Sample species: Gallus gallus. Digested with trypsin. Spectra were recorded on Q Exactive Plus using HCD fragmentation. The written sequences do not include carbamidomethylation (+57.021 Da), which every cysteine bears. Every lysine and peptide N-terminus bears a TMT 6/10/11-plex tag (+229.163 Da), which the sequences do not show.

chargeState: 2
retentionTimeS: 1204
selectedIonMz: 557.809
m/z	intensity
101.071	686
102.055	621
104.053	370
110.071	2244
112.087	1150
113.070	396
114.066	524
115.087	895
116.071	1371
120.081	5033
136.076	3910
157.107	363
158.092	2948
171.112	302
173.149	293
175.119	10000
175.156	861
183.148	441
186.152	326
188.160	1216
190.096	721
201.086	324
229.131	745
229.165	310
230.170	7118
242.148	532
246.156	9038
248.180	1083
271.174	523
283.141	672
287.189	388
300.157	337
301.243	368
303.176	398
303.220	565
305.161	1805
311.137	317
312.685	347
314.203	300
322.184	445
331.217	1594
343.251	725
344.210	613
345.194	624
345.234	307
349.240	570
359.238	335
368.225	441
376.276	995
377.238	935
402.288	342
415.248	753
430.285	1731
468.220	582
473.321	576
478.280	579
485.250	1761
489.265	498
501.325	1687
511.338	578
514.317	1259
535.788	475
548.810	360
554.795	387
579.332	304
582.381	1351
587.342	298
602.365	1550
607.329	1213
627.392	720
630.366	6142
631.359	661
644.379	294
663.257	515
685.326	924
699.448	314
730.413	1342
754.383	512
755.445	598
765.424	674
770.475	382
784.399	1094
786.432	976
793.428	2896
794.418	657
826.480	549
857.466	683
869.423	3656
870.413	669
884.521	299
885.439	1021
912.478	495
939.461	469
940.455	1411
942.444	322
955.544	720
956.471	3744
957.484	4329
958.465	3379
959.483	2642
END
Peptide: TVAQ(+0.98)YFR (firm, 99%)
Modifications: deamidation on Q4
Calculated monoisotopic mass: 1113.6021 Da
Intensity explained: 42%
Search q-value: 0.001
Precursor neutral mass: 1113.603 Da
Residues whose order the peaks leave open: none
Identified fragments:
y1 175.119
y2 322.184
y3 485.250
y5 685.326
y6 784.399
b1 331.217
b2 430.285
b3 501.325
b4 630.366
b5 793.428
y1-H2O 157.107
y1-NH3 158.092
y2-NH3 305.161
y3-NH3 468.220
a1 303.220
a2 402.288
precursor-H2O^2 548.810
internal VAQ(+0.98) 300.157
immonium R-NH3 112.087
immonium F 120.081
immonium Y 136.076
intact tag 230.170